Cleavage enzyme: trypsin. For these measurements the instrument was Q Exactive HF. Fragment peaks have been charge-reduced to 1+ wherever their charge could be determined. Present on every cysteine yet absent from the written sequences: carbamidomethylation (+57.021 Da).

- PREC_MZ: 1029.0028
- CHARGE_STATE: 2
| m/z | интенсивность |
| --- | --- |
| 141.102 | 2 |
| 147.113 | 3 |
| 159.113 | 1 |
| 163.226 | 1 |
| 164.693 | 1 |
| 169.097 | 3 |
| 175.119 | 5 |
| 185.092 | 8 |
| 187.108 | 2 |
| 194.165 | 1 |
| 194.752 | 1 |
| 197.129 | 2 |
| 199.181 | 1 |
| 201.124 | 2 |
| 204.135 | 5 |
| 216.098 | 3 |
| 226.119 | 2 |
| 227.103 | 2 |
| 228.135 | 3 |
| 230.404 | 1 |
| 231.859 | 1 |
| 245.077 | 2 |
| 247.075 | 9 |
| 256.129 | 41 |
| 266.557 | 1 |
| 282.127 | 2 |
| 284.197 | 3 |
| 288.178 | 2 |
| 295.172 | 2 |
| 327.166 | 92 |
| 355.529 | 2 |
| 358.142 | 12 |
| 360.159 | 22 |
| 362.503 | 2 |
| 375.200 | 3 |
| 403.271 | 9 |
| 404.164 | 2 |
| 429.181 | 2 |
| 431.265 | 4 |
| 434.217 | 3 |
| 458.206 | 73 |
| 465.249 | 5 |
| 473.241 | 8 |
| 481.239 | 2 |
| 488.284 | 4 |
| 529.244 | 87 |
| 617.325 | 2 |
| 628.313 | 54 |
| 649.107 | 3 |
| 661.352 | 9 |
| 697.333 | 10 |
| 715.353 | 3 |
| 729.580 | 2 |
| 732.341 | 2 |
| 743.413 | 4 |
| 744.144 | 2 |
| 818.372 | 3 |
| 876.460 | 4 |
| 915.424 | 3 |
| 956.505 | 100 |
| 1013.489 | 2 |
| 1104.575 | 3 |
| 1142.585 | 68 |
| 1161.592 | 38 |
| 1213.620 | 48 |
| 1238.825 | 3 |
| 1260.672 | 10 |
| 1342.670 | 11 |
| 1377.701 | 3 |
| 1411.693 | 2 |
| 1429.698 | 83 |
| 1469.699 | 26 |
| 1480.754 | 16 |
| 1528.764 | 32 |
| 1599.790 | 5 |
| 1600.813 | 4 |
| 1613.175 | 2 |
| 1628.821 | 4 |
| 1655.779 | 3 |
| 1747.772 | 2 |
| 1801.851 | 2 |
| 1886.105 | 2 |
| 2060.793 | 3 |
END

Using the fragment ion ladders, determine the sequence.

Converting the precursor at m/z 1029.0028 (2+) to neutral mass gives 2055.991 Da.

In the y series, reading runs from the C-terminus and begins at water plus a proton (19.018):
y1 175.119: +156.101 = R
y3 375.200: +200.081 = tentatively A + E, order unknown
y4 488.284: +113.084 = L/I
y5 617.325: +129.041 = E
y? 956.505: +339.180 = an unresolved gap
y? 1142.585: +186.080 = W
y? 1213.620: +71.035 = A
y? 1342.670: +129.050 = E
y? 1429.698: +87.028 = S
y? 1528.764: +99.066 = V
y? 1599.790: +71.026 = A
From the last y ion up to MH+: 457.21 = an unresolved gap

With a proton (1.007) as the starting point, the b ladder from the N-terminus reads:
b2 185.092: +184.085 = tentatively P + S, order unknown
b3 256.129: +71.037 = A
b4 327.166: +71.037 = A
b5 458.206: +131.040 = M
b6 529.244: +71.038 = A
b7 628.313: +99.069 = V
b? 915.424: +287.111 = tentatively T + W, order unknown

Result: [gap 184.085]AAMAVSEAW[gap 339.180]EL[gap 200.081]R, incomplete where a mass is shown. L stands for leucine or isoleucine, which have the same mass.

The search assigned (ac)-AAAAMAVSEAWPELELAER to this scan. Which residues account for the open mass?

(ac)-AA accounts for the 184.085 gap (calc. 184.085).
PEL accounts for the 339.180 gap (calc. 339.179).
AE accounts for the 200.081 gap (calc. 200.080).
Total: 2055.994 Da calculated, 2055.991 Da from the precursor.

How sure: near certain
Assigned peaks: internal-VS-28 (159.113) | internal-VS-18 (169.097) | y1 (175.119) | b2 (185.092) | internal-VS (187.108) | internal-PE (227.103) | a3 (228.135) | b3 (256.129) | b4 (327.166) | y3 (375.200) | b5 (458.206) | y4 (488.284) | b6 (529.244) | y5 (617.325) | b7 (628.313) | b8-18 (697.333) | b10 (915.424) | y8 (956.505) | y9 (1142.585) | y10 (1213.620) | y11 (1342.670) | y12-18 (1411.693) | y12 (1429.698) | y13 (1528.764) | y14 (1599.790)